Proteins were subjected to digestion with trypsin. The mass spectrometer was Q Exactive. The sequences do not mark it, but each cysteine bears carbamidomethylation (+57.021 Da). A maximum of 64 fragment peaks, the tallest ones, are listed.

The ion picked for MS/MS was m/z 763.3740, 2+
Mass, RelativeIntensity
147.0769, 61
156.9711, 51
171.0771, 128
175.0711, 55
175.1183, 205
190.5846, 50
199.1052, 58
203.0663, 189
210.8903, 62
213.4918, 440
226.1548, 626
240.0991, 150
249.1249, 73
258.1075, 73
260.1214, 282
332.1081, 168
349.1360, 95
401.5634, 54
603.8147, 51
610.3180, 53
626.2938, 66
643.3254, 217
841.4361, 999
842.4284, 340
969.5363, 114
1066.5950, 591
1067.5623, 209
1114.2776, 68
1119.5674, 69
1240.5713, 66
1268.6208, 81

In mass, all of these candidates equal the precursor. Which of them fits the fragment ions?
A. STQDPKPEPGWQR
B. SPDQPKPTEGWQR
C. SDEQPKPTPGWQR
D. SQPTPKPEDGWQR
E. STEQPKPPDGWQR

Candidate C, SDEQPKPTPGWQR. Series b and y, matched ions: 2 for A, 1 for B, 7 for C, 1 for D and 1 for E.

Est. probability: 99%
Ion assignments: a2 (175.0711) | y1 (175.1183) | b2 (203.0663) | int. PK (226.1548) | int. EQ-H2O (240.0991) | int. EQ (258.1075) | b3 (332.1081) | y5-NH3 (626.2938) | y5 (643.3254) | y7 (841.4361) | y8 (969.5363) | y9 (1066.5950)